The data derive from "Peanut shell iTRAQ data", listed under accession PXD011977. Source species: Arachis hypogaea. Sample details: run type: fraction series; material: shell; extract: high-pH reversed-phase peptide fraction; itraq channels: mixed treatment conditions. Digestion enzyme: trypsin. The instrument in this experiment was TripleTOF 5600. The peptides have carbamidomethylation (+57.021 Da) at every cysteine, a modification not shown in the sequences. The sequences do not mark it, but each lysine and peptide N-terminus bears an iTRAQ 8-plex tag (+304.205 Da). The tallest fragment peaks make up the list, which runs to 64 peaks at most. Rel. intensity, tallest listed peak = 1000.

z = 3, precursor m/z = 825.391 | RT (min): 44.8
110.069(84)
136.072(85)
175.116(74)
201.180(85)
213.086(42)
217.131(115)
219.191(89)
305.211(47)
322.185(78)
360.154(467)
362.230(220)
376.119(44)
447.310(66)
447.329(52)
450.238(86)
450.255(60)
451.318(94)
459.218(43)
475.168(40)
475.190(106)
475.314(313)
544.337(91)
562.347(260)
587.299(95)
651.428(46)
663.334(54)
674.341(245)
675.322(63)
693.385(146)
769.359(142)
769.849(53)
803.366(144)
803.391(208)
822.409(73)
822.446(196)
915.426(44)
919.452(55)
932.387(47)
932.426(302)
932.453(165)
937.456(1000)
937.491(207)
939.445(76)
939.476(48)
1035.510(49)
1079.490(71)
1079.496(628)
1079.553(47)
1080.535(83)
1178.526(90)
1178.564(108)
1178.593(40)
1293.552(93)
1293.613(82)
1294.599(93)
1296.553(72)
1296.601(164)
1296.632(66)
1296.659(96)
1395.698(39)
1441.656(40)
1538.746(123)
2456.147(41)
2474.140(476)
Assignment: GISMEDPFDVFEESHQFR (99%)
Molecular formula: C103[13C]7H160N27[15N]O35S
Calculated mass: 2473.1527 Da
Intensity explained: 59%
Backbone bonds with an ion: 15 of 17
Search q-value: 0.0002
Protein: Protein argonaute (Ahy_B04g068985, A0A444ZB98)
Protein positions: 523-540
Taxon: Arachis hypogaea
Observed mass: 2473.151 Da
Stretches of unproven order: P7-D9
Interpreted peaks: 110.069 -> Imm-H, 175.116 -> y1+, 213.086 -> internal DP, 305.211 -> tag ion, 322.185 -> y2+, 360.154 -> internal DPF, 362.230 -> b1+, 447.329 -> a2+, 450.238 -> y3+, 475.314 -> b2+, 544.337 -> b3-H2O+, 562.347 -> b3+, 587.299 -> y4+, 674.341 -> y5+, 693.385 -> b4+, 769.359 -> y12++, 803.391 -> y6+, 822.446 -> b5+, 919.452 -> b6-H2O+, 932.426 -> y7+, 937.456 -> b6+, 1079.490 -> y8+, 1178.564 -> y9+, 1296.601 -> b9+, 1395.698 -> b10+, 2474.140 -> precursor+